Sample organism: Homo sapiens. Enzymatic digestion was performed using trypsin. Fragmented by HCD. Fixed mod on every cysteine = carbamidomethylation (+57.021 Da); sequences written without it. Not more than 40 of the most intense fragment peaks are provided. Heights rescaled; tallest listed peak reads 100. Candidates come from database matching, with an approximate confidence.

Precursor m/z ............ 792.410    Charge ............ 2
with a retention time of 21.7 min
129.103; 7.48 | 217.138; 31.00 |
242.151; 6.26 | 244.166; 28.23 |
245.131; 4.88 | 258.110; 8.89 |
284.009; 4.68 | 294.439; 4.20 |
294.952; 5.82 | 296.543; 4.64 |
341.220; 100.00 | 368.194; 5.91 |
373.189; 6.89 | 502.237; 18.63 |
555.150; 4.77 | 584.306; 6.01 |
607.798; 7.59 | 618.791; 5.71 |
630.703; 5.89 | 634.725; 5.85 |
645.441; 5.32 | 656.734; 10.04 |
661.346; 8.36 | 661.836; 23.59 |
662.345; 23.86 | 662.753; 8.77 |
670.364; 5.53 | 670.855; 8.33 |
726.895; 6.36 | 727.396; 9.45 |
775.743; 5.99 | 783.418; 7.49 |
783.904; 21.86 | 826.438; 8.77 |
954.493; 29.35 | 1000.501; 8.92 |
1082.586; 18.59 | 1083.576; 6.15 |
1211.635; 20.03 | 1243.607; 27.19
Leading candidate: MLQEKQELNEPPK
How sure: 99%
PTMs: none; Chemical formula: C68H114N18O23S; Calculated mass: 1582.8025 Da; Intensity explained: 76%; Bond coverage: 9 of 12; From protein: PDZ and LIM domain protein 1 (PDLIM1, O00151); Taxon: Homo sapiens; Order taken from the database: E7-L8, N9-E10, P12-K13
Annotation: [(244.17, "y2"), (341.22, "y3"), (584.31, "y5"), (826.44, "y7"), (954.49, "y8"), (1082.59, "y9"), (1211.64, "y10"), (726.90, "y12++"), (245.13, "b2"), (373.19, "b3"), (502.24, "b4"), (1000.50, "b8"), (1243.61, "b10"), (129.10, "y1-H2O"), (661.35, "y11-H2O++"), (661.84, "b11-H2O++"), (217.14, "a2"), (783.42, "precursor-H2O++"), (783.90, "precursor-NH3++"), (242.15, "int. LQ"), (258.11, "int. QE"), (727.40, "y12++ iso1")]